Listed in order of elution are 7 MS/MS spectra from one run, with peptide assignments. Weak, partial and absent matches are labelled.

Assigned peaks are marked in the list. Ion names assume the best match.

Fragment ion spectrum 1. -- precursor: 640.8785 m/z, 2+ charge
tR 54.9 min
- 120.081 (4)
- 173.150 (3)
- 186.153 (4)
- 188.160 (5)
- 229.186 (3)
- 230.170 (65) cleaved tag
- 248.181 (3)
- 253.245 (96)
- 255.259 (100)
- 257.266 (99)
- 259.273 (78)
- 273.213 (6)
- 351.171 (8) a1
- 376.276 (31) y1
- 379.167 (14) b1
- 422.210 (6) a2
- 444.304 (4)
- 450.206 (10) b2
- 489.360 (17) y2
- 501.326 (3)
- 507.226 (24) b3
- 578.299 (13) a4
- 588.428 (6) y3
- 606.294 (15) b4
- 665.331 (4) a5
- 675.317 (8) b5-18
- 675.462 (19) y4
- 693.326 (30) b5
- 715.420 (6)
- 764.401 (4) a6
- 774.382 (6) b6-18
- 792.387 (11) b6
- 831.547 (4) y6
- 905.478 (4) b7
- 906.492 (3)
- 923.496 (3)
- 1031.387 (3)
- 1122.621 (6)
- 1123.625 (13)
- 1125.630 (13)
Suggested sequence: [+229.1629]-C[+45.9877]AGVSVLK[+229.1629] 0.90

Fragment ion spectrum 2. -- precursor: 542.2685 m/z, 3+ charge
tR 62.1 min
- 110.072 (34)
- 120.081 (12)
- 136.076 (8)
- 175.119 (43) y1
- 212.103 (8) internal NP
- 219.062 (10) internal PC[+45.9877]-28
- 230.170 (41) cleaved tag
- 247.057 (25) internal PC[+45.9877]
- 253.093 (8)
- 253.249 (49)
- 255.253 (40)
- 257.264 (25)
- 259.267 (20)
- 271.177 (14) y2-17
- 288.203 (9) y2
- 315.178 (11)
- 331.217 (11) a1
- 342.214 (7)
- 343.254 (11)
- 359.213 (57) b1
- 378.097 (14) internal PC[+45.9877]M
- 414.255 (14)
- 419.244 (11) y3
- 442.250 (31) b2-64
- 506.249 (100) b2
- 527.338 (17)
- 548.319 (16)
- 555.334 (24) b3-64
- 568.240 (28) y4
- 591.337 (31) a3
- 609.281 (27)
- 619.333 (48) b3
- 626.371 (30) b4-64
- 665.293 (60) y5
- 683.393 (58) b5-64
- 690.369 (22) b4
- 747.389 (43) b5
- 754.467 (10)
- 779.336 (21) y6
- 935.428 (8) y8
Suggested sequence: [+229.1629]-EM[+15.9949]LAGVNPC[+45.9877]MIR 0.90

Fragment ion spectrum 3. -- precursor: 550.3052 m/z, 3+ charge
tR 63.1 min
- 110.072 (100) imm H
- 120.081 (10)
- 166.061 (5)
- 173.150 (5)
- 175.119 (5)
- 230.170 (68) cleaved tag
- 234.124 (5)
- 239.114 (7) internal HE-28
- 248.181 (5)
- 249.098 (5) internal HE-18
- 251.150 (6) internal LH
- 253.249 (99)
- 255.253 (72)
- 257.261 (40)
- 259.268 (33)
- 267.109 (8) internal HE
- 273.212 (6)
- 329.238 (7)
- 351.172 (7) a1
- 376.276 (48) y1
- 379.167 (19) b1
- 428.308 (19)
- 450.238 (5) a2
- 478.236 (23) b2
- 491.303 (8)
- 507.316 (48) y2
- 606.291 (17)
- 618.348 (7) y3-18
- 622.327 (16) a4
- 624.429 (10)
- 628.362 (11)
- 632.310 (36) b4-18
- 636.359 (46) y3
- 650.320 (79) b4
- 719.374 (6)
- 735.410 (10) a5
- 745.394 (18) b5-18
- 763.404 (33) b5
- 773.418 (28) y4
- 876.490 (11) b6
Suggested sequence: [+229.1629]-C[+45.9877]VATLLHEMK[+229.1629] 0.90

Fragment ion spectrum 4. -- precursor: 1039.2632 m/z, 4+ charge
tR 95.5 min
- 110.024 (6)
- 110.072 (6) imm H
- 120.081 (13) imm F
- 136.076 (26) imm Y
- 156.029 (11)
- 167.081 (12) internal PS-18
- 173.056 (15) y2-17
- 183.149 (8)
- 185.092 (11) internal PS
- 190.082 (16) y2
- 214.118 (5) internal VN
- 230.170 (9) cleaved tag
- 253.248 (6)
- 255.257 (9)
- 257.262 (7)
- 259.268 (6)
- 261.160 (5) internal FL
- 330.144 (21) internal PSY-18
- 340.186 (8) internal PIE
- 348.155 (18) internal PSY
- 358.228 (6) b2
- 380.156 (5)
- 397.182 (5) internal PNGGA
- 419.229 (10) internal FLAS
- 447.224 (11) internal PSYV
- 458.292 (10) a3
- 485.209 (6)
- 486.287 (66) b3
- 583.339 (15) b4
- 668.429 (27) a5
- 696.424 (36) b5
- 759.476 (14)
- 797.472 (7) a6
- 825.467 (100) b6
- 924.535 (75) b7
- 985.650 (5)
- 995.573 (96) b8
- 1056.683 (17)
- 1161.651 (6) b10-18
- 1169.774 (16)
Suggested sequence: [+229.1629]-AGQPIEVAPSYVFLASNQC[+45.9877]SSYFTGQVLHPNGGAVVNG 0.60 / something else 0.40

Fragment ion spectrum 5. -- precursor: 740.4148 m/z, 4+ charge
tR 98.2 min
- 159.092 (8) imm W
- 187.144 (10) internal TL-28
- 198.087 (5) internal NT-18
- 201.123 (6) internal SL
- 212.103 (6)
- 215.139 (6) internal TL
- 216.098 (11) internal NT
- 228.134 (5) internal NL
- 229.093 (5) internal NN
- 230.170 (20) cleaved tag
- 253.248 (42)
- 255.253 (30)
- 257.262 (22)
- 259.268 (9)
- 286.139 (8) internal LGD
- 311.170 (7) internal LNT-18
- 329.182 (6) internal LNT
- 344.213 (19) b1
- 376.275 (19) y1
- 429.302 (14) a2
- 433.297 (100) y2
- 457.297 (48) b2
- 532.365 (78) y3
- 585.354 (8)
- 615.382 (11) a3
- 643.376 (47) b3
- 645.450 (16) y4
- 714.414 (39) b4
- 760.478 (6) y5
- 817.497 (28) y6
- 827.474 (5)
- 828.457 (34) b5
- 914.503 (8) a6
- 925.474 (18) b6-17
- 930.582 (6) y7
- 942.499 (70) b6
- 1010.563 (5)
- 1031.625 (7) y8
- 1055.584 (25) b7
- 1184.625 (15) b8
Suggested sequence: [TMT6plex]-NIWANNLESSLNTLQTLGDIVGK[TMT6plex] 0.99
Share of listed intensity explained: 85% | Bonds covered: 16 of 22 | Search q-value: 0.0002

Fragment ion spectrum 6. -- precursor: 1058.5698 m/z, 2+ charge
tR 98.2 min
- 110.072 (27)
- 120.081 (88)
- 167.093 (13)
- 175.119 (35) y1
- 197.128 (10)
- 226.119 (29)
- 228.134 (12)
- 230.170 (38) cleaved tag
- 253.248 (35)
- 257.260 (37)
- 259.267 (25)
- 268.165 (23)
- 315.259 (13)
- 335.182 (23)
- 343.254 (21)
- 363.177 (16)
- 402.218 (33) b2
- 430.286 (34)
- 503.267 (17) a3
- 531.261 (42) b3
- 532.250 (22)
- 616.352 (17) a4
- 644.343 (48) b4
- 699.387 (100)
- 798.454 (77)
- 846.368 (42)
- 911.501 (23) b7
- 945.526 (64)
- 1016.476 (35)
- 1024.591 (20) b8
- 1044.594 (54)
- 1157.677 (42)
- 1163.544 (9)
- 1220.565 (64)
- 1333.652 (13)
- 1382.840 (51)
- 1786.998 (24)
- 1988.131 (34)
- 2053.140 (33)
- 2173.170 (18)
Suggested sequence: [TMT6plex]-GDELPLGIPQLM[Oxidation]M[Oxidation]ALTR 0.90
Share of listed intensity explained: 20% | Bonds covered: 6 of 16 | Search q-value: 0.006

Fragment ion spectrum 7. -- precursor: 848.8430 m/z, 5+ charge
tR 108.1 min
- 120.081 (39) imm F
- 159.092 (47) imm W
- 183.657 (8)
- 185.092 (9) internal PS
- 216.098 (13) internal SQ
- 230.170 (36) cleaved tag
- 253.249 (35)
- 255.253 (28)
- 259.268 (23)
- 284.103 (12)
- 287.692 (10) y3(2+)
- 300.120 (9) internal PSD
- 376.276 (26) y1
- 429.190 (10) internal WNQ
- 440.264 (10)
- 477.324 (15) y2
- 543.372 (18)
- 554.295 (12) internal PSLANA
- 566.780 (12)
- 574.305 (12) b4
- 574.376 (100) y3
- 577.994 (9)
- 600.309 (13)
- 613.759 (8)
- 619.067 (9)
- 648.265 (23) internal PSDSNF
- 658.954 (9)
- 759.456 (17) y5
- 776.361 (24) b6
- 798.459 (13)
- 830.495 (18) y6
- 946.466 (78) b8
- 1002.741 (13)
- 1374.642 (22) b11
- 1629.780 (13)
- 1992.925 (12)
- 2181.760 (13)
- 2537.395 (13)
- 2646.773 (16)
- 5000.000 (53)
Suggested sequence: [TMT6plex]-SAADSDAVWNQFLPSDSNFIASVVSQFPSLANAPTK[TMT6plex] 0.90
Share of listed intensity explained: 60% | Bonds covered: 9 of 35 | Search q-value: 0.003

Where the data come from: Organism(s): Lathyrus oleraceus subsp. oleraceus. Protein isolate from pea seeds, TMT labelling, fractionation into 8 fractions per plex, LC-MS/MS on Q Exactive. Conditions of this sample: material: seed protein isolate. The peptides come from proteins digested with trypsin. These spectra were measured on Q Exactive.